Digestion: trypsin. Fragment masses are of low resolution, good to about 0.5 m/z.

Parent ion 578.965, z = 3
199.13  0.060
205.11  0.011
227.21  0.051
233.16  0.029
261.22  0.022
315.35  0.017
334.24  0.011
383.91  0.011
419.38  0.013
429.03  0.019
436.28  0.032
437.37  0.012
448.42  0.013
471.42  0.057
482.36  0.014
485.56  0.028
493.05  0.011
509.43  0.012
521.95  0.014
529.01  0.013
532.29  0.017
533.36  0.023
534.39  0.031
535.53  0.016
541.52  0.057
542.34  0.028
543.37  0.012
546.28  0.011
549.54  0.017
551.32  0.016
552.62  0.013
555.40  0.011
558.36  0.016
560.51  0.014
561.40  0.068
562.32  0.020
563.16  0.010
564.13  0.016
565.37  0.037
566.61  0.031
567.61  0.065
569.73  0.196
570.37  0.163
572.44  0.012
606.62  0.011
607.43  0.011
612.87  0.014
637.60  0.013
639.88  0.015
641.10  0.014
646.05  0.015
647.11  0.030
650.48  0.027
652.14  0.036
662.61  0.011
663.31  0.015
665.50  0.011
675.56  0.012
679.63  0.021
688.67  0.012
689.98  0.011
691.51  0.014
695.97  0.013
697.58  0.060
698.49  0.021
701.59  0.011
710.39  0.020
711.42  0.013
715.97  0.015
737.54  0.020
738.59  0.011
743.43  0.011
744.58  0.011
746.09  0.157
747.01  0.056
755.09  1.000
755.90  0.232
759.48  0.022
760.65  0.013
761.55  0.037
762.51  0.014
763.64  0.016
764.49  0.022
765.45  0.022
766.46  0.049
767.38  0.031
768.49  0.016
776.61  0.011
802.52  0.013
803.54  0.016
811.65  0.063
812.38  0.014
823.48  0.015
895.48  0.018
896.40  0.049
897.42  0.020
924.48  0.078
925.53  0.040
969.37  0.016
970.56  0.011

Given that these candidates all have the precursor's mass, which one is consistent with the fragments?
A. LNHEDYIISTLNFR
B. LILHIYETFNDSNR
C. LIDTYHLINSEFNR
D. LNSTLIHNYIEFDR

The answer is LIDTYHLINSEFNR, option C. How many b and y ions match? 8 for A, 5 for B, 17 for C and 7 for D.

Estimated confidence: 0.99
Peak labels:
a2 199.13
b2 227.21
y3 436.28
y3 isotope 437.37
b8++ 485.56
y10++ 647.11
b11++ 650.48
y11++ 697.58
y12-H2O++ 746.09
y12++ 755.09
y6 766.46
y6 isotope 767.38
y13++ 811.65